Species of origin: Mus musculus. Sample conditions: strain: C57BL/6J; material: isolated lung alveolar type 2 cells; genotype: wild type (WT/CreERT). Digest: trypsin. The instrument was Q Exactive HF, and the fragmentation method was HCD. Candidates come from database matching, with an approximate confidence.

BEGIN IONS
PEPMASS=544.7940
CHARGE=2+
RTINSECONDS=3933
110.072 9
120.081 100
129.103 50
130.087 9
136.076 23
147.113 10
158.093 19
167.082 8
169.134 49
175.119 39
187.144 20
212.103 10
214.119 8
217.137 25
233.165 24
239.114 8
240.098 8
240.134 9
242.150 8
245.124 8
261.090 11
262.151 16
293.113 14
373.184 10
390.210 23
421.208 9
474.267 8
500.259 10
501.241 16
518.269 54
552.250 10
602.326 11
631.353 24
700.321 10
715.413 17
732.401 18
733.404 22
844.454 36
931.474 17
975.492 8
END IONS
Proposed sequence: LMELQEAVR
Assignment confidence: very strong
Calculated mass: 1087.5696 Da | Measured neutral mass: 1087.573 Da
Marked peaks: {"y1": 175.119, "y4": 474.267, "y5": 602.326, "y6": 715.413, "y7": 844.454, "y8": 975.492, "y1-NH3": 158.093, "a2": 217.137}